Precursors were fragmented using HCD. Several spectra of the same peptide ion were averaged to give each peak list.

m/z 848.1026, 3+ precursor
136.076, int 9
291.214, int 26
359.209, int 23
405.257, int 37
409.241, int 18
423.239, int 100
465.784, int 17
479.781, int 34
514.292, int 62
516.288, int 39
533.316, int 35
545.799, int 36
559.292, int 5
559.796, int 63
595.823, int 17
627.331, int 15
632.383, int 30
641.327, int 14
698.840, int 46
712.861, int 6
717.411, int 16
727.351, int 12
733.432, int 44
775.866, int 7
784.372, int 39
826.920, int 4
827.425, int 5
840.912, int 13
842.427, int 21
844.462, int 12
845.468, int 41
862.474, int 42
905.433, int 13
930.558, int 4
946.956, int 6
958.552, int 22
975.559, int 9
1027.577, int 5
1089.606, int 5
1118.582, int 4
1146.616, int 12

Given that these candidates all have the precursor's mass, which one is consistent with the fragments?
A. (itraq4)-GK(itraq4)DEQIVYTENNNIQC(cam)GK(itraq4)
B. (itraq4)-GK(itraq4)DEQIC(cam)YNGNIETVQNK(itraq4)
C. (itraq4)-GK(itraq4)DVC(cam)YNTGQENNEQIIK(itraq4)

Candidate B.

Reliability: 0.95
Fragment assignments:
698.84 b9²⁺
733.43 y5
862.47 y6
784.37 b11²⁺
516.29 y3-NH3
405.26 y2
533.32 y3
632.38 y4
291.21 y1
842.43 parent-NH3³⁺
905.43 b13²⁺
840.91 b12²⁺
727.35 b10²⁺
844.46 y6-H2O
1146.62 y9
136.08 imm Y
975.56 y7
775.87 b11-NH3²⁺
946.96 b14-H2O²⁺
1089.61 y8